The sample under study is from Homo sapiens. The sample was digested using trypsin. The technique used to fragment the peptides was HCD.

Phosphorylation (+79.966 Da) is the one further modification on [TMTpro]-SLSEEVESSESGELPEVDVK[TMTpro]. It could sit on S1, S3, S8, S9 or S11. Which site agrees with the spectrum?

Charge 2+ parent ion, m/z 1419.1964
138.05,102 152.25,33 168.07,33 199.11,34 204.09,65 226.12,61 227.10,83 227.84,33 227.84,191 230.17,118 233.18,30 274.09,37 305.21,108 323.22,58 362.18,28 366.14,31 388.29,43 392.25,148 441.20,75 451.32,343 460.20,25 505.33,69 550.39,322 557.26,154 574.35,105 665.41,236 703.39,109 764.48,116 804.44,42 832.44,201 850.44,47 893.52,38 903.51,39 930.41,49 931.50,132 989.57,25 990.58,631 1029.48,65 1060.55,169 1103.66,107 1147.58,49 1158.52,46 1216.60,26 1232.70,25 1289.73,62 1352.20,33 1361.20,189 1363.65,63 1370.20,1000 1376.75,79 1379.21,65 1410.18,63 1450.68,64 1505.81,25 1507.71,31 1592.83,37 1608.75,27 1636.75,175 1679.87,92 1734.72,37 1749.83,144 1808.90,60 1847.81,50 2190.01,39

The modified site is S3, giving [TMTpro]-SLS[Phospho]EEVESSESGELPEVDVK[TMTpro]. The modification must be on S3, not on S1, to fit b1 at 392.25 and b2 at 505.33. The signal assigned to b6 at 1029.48, y13 at 1679.87 and y14 at 1808.90 is compatible with S3 and not with S8. On the basis of b6 at 1029.48, y13 at 1679.87 and y14 at 1808.90, the site that fits is S3, not S9.

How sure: confident, 99%
Peak labels:
| m/z | ion |
|---|---|
| 451.32 | y1 |
| 550.39 | y2 |
| 665.41 | y3 |
| 764.48 | y4 |
| 893.52 | y5 |
| 990.58 | y6 |
| 1103.66 | y7 |
| 1232.70 | y8 |
| 1289.73 | y9 |
| 1376.75 | y10 |
| 1505.81 | y11 |
| 1592.83 | y12 |
| 1679.87 | y13 |
| 1808.90 | y14 |
| 392.25 | b1 |
| 505.33 | b2 |
| 930.41 | b5 |
| 1029.48 | b6 |
| 1158.52 | b7 |
| 1734.72 | b13 |
| 1847.81 | b14 |
| 574.35 | b3-H3PO4 |
| 703.39 | b4-H3PO4 |
| 832.44 | b5-H3PO4 |
| 931.50 | b6-H3PO4 |
| 1060.55 | b7-H3PO4 |
| 1147.58 | b8-H3PO4 |
| 1363.65 | b10-H3PO4 |
| 1450.68 | b11-H3PO4 |
| 1507.71 | b12-H3PO4 |
| 1636.75 | b13-H3PO4 |
| 1749.83 | b14-H3PO4 |
| 2190.01 | b18-H3PO4 |
| 1370.20 | precursor-H3PO4++ |
| 1410.18 | precursor-H2O++ |
| 199.11 | internal-PE-CO |
| 227.10 | internal-PE |
| 441.20 | internal-PEVD |
| 305.21 | whole tag |